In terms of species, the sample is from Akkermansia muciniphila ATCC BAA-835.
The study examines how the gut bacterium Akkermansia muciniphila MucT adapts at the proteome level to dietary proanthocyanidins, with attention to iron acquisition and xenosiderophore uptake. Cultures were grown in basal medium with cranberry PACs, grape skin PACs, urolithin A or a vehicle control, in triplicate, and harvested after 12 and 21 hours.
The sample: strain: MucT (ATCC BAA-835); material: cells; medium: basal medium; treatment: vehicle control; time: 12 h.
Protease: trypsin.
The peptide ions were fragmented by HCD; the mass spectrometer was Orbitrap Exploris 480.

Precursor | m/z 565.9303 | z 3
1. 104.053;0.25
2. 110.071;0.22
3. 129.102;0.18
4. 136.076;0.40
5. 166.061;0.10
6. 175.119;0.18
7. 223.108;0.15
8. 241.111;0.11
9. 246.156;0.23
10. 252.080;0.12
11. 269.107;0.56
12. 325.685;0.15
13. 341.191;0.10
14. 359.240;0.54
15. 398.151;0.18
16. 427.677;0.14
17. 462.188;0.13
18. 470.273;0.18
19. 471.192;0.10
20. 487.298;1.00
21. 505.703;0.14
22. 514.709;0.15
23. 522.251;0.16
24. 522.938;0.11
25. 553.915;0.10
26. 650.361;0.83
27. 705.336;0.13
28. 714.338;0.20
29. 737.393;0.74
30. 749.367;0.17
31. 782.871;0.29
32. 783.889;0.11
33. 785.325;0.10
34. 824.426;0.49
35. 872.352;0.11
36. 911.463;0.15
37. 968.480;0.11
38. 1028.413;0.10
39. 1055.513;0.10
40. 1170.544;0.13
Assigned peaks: {"175.119": "y1", "246.156": "y2", "359.240": "y3", "487.298": "y4", "650.361": "y5", "325.685": "y5++", "737.393": "y6", "824.426": "y7", "911.463": "y8", "968.480": "y9", "1055.513": "y10", "1170.544": "y11", "714.338": "y13++", "782.871": "y14++", "522.251": "y14+++", "269.107": "b2", "398.151": "b3", "785.325": "b7", "872.352": "b8", "470.273": "y4-NH3", "705.336": "y13-H2O++", "427.677": "b8-H2O++", "471.192": "b9-H2O++", "1028.413": "b10-H2O", "514.709": "b10-H2O++", "241.111": "a2", "104.053": "immonium M", "110.071": "immonium H", "136.076": "immonium Y"}
Best match: MHEKDSGSSSYQIAR
Estimated confidence: 99%
Chemical formula: C69H110N22O26S | Monoisotopic mass: 1694.7682 Da | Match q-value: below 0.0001 | Source protein: Small ribosomal subunit protein uS15 (rpsO, B2UNB0) | Neutral mass: 1694.769 Da | Order taken from the database: none